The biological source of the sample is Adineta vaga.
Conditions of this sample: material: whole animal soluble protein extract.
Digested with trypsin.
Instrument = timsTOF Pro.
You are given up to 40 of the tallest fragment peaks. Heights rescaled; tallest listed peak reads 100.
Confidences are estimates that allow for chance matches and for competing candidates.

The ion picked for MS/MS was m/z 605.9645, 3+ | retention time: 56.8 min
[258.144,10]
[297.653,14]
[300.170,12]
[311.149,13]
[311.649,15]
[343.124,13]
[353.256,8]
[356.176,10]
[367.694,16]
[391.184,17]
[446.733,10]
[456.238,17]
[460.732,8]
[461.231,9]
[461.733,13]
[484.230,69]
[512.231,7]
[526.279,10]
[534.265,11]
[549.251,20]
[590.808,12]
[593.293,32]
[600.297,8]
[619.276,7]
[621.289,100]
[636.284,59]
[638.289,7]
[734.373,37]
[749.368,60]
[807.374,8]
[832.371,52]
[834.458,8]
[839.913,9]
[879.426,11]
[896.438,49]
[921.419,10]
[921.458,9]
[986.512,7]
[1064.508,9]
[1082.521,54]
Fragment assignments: 258.144: y_2-H2O, 300.170: int IW, 311.149: b_5++, 356.176: b_3, 367.694: b_6++, 391.184: y_3, 456.238: a_4, 460.732: b_7++, 461.231: b_7++ isotope, 484.230: b_4, 526.279: int FQHI, 534.265: b_8++, 549.251: y_5, 590.808: b_9++, 593.293: a_5, 600.297: parent-NH3+++, 621.289: b_5, 636.284: y_6, 734.373: b_6, 749.368: y_7, 839.913: y_14++, 896.438: y_8, 1064.508: y_9-H2O, 1082.521: y_9
Interpretation: HAFQHIWFLSGTDQ[Deamidated]K
Assignment confidence: 50%
Runners-up: HAFQHIWFISGTDQ[Deamidated]K, 50%
Neutral mass: 1814.872 Da